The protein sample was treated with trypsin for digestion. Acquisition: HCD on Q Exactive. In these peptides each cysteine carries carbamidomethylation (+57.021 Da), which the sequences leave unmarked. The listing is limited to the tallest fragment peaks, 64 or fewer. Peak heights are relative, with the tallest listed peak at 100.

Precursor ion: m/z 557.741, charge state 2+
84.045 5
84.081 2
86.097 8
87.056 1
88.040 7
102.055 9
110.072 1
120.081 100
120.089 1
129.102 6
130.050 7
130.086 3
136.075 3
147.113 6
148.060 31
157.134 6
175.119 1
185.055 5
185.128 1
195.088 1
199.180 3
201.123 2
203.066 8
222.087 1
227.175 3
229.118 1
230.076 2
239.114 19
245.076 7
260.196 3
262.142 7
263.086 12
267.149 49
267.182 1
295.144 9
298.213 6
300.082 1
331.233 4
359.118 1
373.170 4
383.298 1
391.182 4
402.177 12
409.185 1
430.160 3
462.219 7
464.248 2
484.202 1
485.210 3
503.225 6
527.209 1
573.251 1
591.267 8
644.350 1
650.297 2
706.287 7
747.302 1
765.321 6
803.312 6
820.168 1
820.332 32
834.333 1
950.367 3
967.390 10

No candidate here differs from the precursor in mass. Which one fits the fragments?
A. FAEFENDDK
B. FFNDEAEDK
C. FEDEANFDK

B fits best.

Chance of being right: 99%
Fragment annotation: immonium F = 120.081 | a2 = 267.149 | y7 = 820.332 | y8 = 967.390 | b2 = 295.144 | immonium E = 102.055 | y5 = 591.267 | y6 = 706.287 | internal-DE = 245.076 | y2 = 262.142 | immonium D = 88.040 | y4 = 462.219 | y1 = 147.113 | y7-NH3 = 803.312 | y1-H2O = 129.102 | immonium E-H2O = 84.045 | y3-H2O = 373.170 | y3 = 391.182 | y1-NH3 = 130.086 | internal-ND = 230.076 | immonium K-NH3 = 84.081 | internal-NDE = 359.118 | y8^2 = 484.202 | immonium N = 87.056 | b3 = 409.185 | y5-H2O = 573.251
Another precursor seems to contribute: THYTFDSDE (2+, m/z 557.72): y1 = 148.060 | b2 = 239.114 | y2 = 263.086 | b3 = 402.177 | b4 = 503.225 | b5 = 650.297 | b6 = 765.321